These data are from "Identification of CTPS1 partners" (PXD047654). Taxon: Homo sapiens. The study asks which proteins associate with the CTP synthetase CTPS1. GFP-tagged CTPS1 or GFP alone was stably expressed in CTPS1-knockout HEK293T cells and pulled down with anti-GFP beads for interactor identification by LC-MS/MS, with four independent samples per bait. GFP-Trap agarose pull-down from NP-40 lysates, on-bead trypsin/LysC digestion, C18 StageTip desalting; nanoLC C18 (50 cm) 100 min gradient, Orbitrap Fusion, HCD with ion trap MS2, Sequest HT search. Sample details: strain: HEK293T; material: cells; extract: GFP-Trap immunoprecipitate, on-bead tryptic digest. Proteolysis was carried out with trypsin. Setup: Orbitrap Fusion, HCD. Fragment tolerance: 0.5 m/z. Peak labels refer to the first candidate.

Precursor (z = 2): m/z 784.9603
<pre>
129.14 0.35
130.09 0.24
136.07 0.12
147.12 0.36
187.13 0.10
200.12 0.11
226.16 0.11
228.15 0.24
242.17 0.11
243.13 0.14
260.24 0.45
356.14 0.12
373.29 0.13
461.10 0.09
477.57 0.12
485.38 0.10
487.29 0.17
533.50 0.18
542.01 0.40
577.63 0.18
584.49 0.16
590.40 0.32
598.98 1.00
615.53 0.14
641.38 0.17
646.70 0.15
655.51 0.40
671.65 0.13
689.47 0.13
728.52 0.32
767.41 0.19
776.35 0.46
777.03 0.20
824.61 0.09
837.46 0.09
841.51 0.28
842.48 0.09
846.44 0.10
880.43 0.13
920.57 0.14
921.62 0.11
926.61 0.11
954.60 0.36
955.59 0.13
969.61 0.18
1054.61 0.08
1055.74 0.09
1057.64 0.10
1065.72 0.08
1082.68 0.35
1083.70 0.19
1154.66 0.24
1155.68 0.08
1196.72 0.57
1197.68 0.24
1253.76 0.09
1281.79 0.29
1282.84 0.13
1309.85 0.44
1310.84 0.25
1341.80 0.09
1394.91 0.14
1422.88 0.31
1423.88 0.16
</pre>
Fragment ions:
147.12 → y1 +K
260.24 → y2 +L
373.29 → y3 +L
487.29 → y4 +N
615.53 → y5 +Q
728.52 → y6 +L
1341.80 → y12
671.65 → y12++
228.15 → b2 +LN
954.60 → b9
1082.68 → b10 +Q
542.01 → b10++
1196.72 → b11 +N
598.98 → b11++
1309.85 → b12 +L
655.51 → b12++
1422.88 → b13 +L
129.14 → y1-H2O
242.17 → y2-H2O
824.61 → y7-NH3
1253.76 → y11-NH3
1065.72 → b10-NH3
200.12 → a2
926.61 → a9
1054.61 → a10
1281.79 → a12
1394.91 → a13
841.51 → b8 or y7
776.35 → p-H2O++
955.59 → b9 isotope
1083.70 → b10 isotope
1197.68 → b11 isotope
1310.84 → b12 isotope
1423.88 → b13 isotope
Peptide candidates:
1. LNATGRDLLQNLLK (very high)
Mods: none
Formula: C68H121N21O21
Calculated mass: 1567.9046 Da
Mass error: +0.9 ppm
Explained intensity: 68%
Cleavages seen: 7 of 13
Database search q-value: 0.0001
Protein match: Cyclin-dependent kinase 5 (CDK5, Q00535)
Residues: 255-268
Organism: Homo sapiens